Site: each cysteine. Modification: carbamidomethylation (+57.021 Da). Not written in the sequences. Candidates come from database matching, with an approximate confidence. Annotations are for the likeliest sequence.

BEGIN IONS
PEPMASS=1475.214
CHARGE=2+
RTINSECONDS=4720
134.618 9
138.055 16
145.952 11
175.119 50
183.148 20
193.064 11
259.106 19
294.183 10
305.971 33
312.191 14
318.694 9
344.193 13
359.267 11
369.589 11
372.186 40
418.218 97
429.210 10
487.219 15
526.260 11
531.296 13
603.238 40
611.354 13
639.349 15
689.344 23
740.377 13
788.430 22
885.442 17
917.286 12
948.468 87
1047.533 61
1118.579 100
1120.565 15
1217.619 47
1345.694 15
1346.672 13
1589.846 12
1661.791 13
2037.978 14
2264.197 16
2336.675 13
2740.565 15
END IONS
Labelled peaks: 175.119 (y1 +R) | 418.218 (y3 +GW) | 531.296 (y4 +I) | 788.430 (y7 +GSL) | 948.468 (y8 +C) | 1047.533 (y9 +V) | 1118.579 (y10 +A) | 1345.694 (y12 +QV) | 1589.846 (y14 +IM) | 1346.672 (y25^2) | 372.186 (b4) | 344.193 (a4) | 603.238 (internal PEGGFD)
Leading candidate: ISGNLDSPEGGFDAIMQVAVCGSLIGWR - 90%
Mods: only the fixed ones
Elemental formula: C128H201N35O41S2
Calculated mass: 2948.4161 Da
Intensity explained: 56%
Bonds covered: 11 of 27
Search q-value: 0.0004
Source protein: Integrin beta-1 (ITGB1, P05556)
Protein positions: 241-268
Species: Homo sapiens
Neutral mass: 2948.413 Da

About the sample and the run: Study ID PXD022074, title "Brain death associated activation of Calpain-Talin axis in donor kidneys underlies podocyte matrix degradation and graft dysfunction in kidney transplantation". Derived from Homo sapiens. Proteolysis was carried out with trypsin. Instrument: Q Exactive HF.